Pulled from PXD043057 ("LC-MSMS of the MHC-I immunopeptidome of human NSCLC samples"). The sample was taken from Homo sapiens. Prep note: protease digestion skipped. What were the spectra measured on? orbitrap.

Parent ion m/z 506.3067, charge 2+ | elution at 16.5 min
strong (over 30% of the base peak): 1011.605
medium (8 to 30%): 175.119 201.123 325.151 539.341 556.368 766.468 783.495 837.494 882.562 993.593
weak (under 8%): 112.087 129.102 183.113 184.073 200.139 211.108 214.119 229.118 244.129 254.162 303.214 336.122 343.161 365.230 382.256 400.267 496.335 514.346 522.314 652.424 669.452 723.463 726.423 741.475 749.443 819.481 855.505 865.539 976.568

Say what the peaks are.
175.119 = y1 +R, 303.214 = y2 +K, 556.368 = y4 +PR, 669.452 = y5 +I, 783.495 = y6 +N, 882.562 = y7 +V, 229.118 = b2 +EV, 343.161 = b3 +N, 837.494 = b7, 539.341 = y4-NH3, 652.424 = y5-NH3, 766.468 = y6-NH3, 865.539 = y7-NH3, 211.108 = b2-H2O, 325.151 = b3-H2O, 819.481 = b7-H2O, 201.123 = a2, 1011.605 = prec, 214.119 = VN internal, 254.162 = PR internal, 382.256 = PRK internal, 112.087 = immonium R-NH3

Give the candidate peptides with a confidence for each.
EVNIPRKR
Confidence: firm, 99%
Other contenders: none in contention

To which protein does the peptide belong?
Protein pelota homolog (PELO, Q9BRX2), residues 164 to 171.

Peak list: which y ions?
y1, y2, y4, y5, y6 and y7.

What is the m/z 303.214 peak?
m/z 303.214 corresponds to y2, i.e. the last 2 residues (KR), charge 1+.